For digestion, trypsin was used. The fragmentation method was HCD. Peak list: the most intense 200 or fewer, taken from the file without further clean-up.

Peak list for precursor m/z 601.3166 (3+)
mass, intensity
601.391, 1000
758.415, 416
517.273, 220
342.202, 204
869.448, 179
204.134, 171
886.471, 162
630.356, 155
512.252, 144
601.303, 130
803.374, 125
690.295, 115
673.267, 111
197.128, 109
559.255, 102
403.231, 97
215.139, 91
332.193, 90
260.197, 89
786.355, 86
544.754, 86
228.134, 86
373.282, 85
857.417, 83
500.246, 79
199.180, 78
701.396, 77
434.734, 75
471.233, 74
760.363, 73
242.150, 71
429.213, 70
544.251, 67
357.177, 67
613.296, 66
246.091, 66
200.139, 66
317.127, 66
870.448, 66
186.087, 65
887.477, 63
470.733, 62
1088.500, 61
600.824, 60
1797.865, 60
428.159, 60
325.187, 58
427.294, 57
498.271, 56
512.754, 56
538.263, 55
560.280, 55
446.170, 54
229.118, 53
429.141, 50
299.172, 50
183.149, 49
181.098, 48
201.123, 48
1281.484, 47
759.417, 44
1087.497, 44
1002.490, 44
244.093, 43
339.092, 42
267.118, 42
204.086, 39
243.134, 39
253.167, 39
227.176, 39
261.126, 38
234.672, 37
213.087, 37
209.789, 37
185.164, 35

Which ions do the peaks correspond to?
204.13 is y2, 332.19 is y3, 403.23 is y4, 517.27 is y5, 630.36 is y6, 701.40 is y7, 758.42 is y8, 886.47 is y9, 243.13 is b2, 357.18 is b3, 559.26 is b5, 690.30 is b6, 803.37 is b7, 500.25 is y5-NH3, 869.45 is y9-NH3, 673.27 is b6-NH3, 786.36 is b7-NH3, 215.14 is a2, 186.09 is int QG, 199.18 is int LL-CO, 200.14 is int IN-CO, 227.18 is int LL, 228.13 is int IN, 242.15 is int LQ, 244.09 is int EN, 246.09 is int NM, 299.17 is int LQG, 317.13 is int NMA, 446.17 is int ENMA, 759.42 is y8 isotope, 870.45 is y9-NH3 isotope, 887.48 is y9 isotope

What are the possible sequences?
IENMAMLLQGAINAQGK (99%)

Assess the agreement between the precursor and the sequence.
The theoretical value, m/z 601.3148, yields a relative error of +3.0 ppm.

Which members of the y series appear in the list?
y2, y3, y4, y5, y6, y7, y8 and y9.